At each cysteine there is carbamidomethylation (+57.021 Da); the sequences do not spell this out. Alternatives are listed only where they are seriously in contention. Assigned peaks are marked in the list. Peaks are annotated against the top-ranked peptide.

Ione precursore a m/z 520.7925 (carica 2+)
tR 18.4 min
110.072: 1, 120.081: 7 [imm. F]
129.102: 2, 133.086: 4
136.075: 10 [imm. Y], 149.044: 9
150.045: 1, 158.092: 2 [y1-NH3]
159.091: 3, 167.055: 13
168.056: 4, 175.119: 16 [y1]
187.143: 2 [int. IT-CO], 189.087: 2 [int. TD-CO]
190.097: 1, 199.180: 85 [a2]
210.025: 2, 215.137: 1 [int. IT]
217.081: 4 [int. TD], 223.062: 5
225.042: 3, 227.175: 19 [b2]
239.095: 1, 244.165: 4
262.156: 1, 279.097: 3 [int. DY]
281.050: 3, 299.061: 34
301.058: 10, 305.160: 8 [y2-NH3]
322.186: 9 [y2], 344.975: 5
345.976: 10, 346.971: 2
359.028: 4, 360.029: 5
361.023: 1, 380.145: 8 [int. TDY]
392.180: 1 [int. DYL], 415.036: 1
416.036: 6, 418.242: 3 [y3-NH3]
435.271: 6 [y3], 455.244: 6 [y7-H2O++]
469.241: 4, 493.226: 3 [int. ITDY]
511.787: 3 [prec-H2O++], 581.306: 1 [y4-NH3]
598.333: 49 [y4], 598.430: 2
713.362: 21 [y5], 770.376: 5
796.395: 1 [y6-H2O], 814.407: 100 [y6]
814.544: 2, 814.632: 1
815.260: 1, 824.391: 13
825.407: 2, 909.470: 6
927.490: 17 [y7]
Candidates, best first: {"LITDYLFR": "likely", "LLTDYLFR": "unlikely"}

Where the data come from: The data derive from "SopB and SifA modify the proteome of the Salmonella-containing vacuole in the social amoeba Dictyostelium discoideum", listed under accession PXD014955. The study covers Dictyostelium discoideum and Salmonella enterica subsp. enterica serovar Typhimurium str. 14028S. Recorded for this sample: fraction: gel slice 5. The protease used was trypsin. Fragmentation: HCD; instrument: Q Exactive.